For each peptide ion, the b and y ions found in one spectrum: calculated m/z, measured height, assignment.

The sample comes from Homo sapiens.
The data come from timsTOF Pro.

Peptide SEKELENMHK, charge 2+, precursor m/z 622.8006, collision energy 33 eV
[1028.519,9%] "y(8)"
[961.430,23%] "b(8)"
[900.424,18%] "y(7)"
[771.382,100%] "y(6)"
[658.298,33%] "y(5)"
[587.304,26%] "b(5)"
[474.219,44%] "b(4)"

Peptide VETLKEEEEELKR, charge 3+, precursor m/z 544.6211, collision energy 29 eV
[1302.690,3%] "y(10)"
[1189.606,16%] "y(9)"
[1061.511,23%] "y(8)"
[958.473,8%] "b(8)"
[932.468,21%] "y(7)"
[829.430,16%] "b(7)"
[803.426,15%] "y(6)"
[766.894,59%] "y(12)++"
[702.372,42%] "y(11)++"
[700.388,9%] "b(6)"
[674.383,24%] "y(5)"
[651.849,47%] "y(10)++"
[595.307,100%] "y(9)++"
[571.345,16%] "b(5)"
[545.341,27%] "y(4)"
[531.259,21%] "y(8)++"
[466.738,37%] "y(7)++"
[416.298,24%] "y(3)"
[303.214,18%] "y(2)"
[286.176,24%] "b(5)++"
[229.118,31%] "b(2)"

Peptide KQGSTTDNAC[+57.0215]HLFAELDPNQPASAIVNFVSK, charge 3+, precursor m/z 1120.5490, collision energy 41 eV
[1132.636,47%] "y(11)"
[1063.447,41%] "b(10)"
[993.455,39%] "b(18)++"
[964.546,54%] "y(9)"
[944.928,71%] "b(17)++"
[832.380,100%] "b(8)"
[806.477,42%] "y(7)"
[766.352,98%] "b(14)++"
[693.393,47%] "y(6)"
[657.299,69%] "b(12)++"

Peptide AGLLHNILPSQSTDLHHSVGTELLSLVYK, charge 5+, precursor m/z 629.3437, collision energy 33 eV
[1447.754,33%] "b(14)"
[1445.800,25%] "y(13)"
[1122.641,24%] "y(10)"
[1090.066,46%] "b(21)++"
[1016.589,19%] "b(10)"
[964.571,26%] "y(8)"
[956.512,48%] "y(17)++"
[835.529,60%] "y(7)"
[832.504,37%] "b(8)"
[791.933,66%] "y(14)++"
[723.404,64%] "y(13)++"
[722.445,43%] "y(6)"
[719.420,100%] "b(7)"
[611.358,39%] "y(11)++"
[609.361,93%] "y(5)"
[606.336,72%] "b(6)"
[522.329,42%] "y(4)"
[492.293,53%] "b(5)"
[409.245,63%] "y(3)"
[310.176,43%] "y(2)"

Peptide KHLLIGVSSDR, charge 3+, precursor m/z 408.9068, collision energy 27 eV
[846.468,20%] "y(8)"
[733.384,16%] "y(7)"
[662.435,34%] "b(6)"
[620.300,58%] "y(6)"
[563.278,23%] "y(5)"
[492.329,45%] "b(4)"
[464.210,100%] "y(4)"
[379.245,23%] "b(3)"
[377.178,17%] "y(3)"